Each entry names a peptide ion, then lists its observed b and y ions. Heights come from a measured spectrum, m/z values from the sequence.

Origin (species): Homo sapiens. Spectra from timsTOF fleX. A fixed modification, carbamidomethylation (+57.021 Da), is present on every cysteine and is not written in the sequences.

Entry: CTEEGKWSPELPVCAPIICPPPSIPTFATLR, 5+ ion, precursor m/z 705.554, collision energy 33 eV
> 389.251|25.9 [y3]
> 403.232|69.5 [y7^2]
> 460.288|27.6 [y4]
> 489.703|62.1 [b8^2]
> 520.171|13.2 [b4]
> 538.229|39.1 [b9^2]
> 600.343|34.5 [y11^2]
> 602.751|98.3 [b10^2]
> 607.356|71.8 [y5]
> 648.869|100.0 [y12^2]
> 659.293|42.5 [b11^2]
> 707.819|35.1 [b12^2]
> 708.404|33.3 [y6]
> 728.884|41.9 [y13^2]
> 757.353|20.1 [b13^2]
> 785.427|51.2 [y14^2]
> 805.457|77.6 [y7]
> 837.369|38.5 [b14^2]
> 872.887|56.9 [b15^2]
> 890.495|26.4 [y16^2]
> 891.367|27.0 [b7]
> 918.541|5.7 [y8]
> 921.413|31.6 [b16^2]
> 977.956|21.8 [b17^2]
> 978.399|22.4 [b8]
> 1005.573|32.2 [y9]
> 1034.498|24.1 [b18^2]
> 1102.625|5.7 [y10]
> 1114.513|35.6 [b19^2]
> 1163.039|27.0 [b20^2]
> 1199.678|43.1 [y11]
> 1204.494|28.7 [b10]
> 1296.731|26.4 [y12]
> 1317.578|47.1 [b11]
> 1456.762|6.3 [y13]

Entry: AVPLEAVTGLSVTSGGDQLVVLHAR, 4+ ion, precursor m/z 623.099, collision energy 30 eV
> 268.166|31.2 [b3]
> 383.215|23.8 [y3]
> 496.299|31.6 [y4]
> 510.292|30.7 [b5]
> 525.806|56.3 [y9^2]
> 554.317|46.8 [y10^2]
> 581.329|29.0 [b6]
> 582.828|61.0 [y11^2]
> 595.367|20.8 [y5]
> 626.344|47.6 [y12^2]
> 676.868|100.0 [y13^2]
> 694.436|22.1 [y6]
> 726.402|36.8 [y14^2]
> 769.918|42.0 [y15^2]
> 781.445|32.0 [b8]
> 807.520|22.1 [y7]
> 826.460|19.5 [y16^2]
> 838.467|46.8 [b9]
> 854.971|26.8 [y17^2]
> 905.495|33.3 [y18^2]
> 935.578|18.6 [y8]
> 955.029|32.9 [y19^2]
> 990.547|35.5 [y20^2]
> 1038.583|41.1 [b11]
> 1055.069|16.0 [y21^2]
> 1164.648|20.8 [y11]
> 1251.680|16.0 [y12]

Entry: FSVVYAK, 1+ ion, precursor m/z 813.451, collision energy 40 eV
> 334.176|94.5 [b3]
> 381.213|100.0 [y3]
> 480.282|72.6 [y4]
> 579.350|83.5 [y5]
> 596.308|94.5 [b5]
> 667.345|30.1 [b6]

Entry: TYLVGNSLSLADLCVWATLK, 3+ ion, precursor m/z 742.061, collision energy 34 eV
> 260.197|49.6 [y2]
> 265.118|59.1 [b2]
> 378.202|53.1 [b3]
> 432.282|43.5 [y4]
> 477.271|90.5 [b4]
> 495.776|74.0 [y8^2]
> 618.361|40.0 [y5]
> 645.350|89.6 [y11^2]
> 648.335|86.1 [b6]
> 688.866|72.2 [y12^2]
> 717.429|83.5 [y6]
> 735.367|48.7 [b7]
> 745.408|80.9 [y13^2]
> 848.451|43.5 [b8]
> 877.460|89.6 [y7]
> 923.990|85.2 [y17^2]
> 935.483|100.0 [b9]
> 980.532|59.1 [y18^2]
> 990.544|42.6 [y8]
> 1105.571|70.5 [y9]
> 1176.608|38.3 [y10]
> 1376.724|8.7 [y12]

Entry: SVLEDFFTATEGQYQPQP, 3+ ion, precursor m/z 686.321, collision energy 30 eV
> 300.192|34.7 [b3]
> 341.182|100.0 [y3]
> 429.234|30.9 [b4]
> 469.241|36.3 [y4]
> 544.261|19.5 [b5]
> 632.304|19.1 [y5]
> 691.330|30.2 [b6]
> 760.362|18.3 [y6]
> 817.384|22.5 [y7]
> 838.398|23.3 [b7]
> 939.446|4.6 [b8]
> 946.427|22.9 [y8]
> 1010.483|11.8 [b9]
> 1047.474|29.4 [y9]
> 1111.531|16.8 [b10]
> 1219.559|11.5 [y11]
> 1297.595|29.8 [b12]
> 1425.653|17.6 [b13]
> 1513.696|9.5 [y13]

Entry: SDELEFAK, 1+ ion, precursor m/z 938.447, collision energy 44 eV
> 365.218|81.2 [y3]
> 445.193|78.8 [b4]
> 494.261|58.8 [y4]
> 574.235|74.1 [b5]
> 721.304|40.0 [b6]
> 792.341|100.0 [b7]

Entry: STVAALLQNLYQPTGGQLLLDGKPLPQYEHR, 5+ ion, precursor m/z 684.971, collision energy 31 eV
> 430.230|61.9 [b5]
> 520.270|100.0 [y8^2]
> 543.314|93.2 [b6]
> 656.398|45.8 [b7]
> 726.883|84.8 [y12^2]
> 829.395|41.5 [y6]
> 839.967|66.9 [y14^2]
> 898.499|30.5 [b9]
> 1011.583|55.1 [b10]
> 1039.532|29.7 [y8]
> 1060.068|87.3 [y19^2]

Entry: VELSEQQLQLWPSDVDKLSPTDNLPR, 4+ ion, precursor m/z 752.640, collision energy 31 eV
> 229.118|17.1 [b2]
> 342.202|18.2 [b3]
> 406.717|19.3 [y7^2]
> 429.234|18.0 [b4]
> 499.299|11.6 [y4]
> 558.277|13.5 [b5]
> 614.326|28.2 [y5]
> 686.336|24.3 [b6]
> 715.373|24.0 [y6]
> 735.383|17.1 [y13^2]
> 778.899|26.2 [y14^2]
> 812.426|13.8 [y7]
> 814.394|20.2 [b7]
> 827.426|100.0 [y15^2]
> 899.458|15.5 [y8]
> 920.465|52.0 [y16^2]
> 927.478|36.7 [b8]
> 977.007|29.8 [y17^2]
> 1012.542|6.6 [y9]
> 1041.037|24.3 [y18^2]
> 1055.537|35.6 [b9]
> 1140.637|22.9 [y10]
> 1168.621|14.9 [b10]
> 1255.664|9.9 [y11]
> 1354.700|2.8 [b11]
> 1354.733|8.0 [y12]

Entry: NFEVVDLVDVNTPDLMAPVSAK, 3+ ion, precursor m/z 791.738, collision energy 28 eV
> 262.119|8.2 [b2]
> 501.303|72.1 [y5]
> 514.776|78.7 [y10^2]
> 565.300|100.0 [y11^2]
> 572.340|60.6 [y6]
> 622.321|62.3 [y12^2]
> 703.381|52.4 [y7]
> 704.325|28.7 [b6]
> 892.959|73.8 [y17^2]
> 916.477|21.3 [b8]
> 931.492|72.1 [y9]
> 1028.544|42.6 [y10]
> 1243.635|68.0 [y12]
> 1345.663|54.1 [b12]
> 1457.730|68.0 [y14]